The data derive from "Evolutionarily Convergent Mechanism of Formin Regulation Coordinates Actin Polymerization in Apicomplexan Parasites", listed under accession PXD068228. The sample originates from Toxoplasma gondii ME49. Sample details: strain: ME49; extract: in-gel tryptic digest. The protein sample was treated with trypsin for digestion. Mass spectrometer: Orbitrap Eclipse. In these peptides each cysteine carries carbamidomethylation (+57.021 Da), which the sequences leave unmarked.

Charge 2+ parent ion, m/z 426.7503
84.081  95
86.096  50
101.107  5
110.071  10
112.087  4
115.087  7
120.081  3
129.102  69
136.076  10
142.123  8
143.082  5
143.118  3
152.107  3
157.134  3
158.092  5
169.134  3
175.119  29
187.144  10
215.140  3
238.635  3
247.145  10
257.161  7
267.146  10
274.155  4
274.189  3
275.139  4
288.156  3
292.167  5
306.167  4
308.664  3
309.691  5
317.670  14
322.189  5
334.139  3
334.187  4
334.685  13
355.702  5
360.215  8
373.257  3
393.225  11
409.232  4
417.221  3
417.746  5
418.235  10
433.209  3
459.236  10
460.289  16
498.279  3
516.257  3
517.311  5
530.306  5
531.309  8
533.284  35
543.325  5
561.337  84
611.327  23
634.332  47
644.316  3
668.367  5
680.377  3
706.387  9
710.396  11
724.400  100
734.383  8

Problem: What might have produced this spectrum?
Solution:
#1 KYTSVVR (99%)

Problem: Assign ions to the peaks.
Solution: Imm-K-NH3 = 84.08, a1 = 101.11, Imm-R-NH3 = 112.09, Imm-Y = 136.08, y1-NH3 = 158.09, y1 = 175.12, y2-NH3 = 257.16, b2-H2O = 274.16, y2 = 274.19, b2-NH3 = 275.14, internal TSV = 288.16, b2 = 292.17, y3 = 373.26, parent-H2O^2+ = 417.75, parent-NH3^2+ = 418.24, y4 = 460.29, y5-H2O = 543.33, y5 = 561.34, y6-H2O = 706.39, y6 = 724.40

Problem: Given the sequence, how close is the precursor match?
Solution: Compared with the calculated m/z (426.7505), the error amounts to -0.5 ppm.

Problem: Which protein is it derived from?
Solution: Activating signal cointegrator 1 complex subunit 3 family 1 ASCC3L1, putative (TGME49_223390, S8G5E6), residues 1664 to 1670.